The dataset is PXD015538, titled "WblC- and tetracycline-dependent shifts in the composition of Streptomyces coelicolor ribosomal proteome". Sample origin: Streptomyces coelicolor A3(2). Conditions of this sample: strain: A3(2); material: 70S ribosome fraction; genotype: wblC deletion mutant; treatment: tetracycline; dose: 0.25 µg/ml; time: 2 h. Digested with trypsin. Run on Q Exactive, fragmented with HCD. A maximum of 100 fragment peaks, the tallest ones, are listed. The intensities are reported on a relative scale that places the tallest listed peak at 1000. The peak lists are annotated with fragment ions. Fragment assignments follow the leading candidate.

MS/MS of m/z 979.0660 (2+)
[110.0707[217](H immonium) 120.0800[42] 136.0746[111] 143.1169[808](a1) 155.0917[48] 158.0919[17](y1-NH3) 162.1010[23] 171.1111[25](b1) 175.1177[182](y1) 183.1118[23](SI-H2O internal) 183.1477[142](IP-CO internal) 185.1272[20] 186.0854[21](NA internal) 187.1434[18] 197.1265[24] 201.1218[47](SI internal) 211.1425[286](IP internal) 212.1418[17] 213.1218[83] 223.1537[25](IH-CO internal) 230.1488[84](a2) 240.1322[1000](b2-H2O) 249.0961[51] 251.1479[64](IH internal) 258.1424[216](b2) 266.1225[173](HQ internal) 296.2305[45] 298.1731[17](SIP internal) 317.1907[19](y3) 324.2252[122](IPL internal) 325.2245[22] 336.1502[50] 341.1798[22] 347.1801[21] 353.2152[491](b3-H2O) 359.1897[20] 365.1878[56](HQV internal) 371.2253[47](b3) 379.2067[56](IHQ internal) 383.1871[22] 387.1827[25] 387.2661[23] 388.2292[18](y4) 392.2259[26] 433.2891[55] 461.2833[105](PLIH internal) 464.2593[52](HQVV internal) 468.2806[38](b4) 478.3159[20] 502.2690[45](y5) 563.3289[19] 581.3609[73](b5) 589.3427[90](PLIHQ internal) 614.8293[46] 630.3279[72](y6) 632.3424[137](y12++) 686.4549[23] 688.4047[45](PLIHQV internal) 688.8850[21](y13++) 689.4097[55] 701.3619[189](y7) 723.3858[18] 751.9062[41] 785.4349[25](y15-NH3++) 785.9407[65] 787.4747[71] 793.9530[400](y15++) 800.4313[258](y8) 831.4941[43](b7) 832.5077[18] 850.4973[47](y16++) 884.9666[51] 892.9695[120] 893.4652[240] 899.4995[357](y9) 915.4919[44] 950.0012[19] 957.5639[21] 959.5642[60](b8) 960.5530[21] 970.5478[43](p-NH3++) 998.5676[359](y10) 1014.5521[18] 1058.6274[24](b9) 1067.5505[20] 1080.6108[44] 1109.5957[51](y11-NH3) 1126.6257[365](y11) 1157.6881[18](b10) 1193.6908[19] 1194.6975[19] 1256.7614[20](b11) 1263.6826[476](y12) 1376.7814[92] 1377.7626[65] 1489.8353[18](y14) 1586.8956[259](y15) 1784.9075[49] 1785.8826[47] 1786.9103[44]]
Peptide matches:
1. [+57.0215]-ISIPLIHQVVVAQNAAAR	good, 85%
Calculated monoisotopic mass: 1956.1269 Da
Intensity explained: 79%
Bonds covered: 16 of 17
Source protein: Large ribosomal subunit protein uL4 (rplD, Q9L0D9)
Organism: Streptomyces coelicolor
Neutral mass: 1956.117 Da
Order taken from the database: none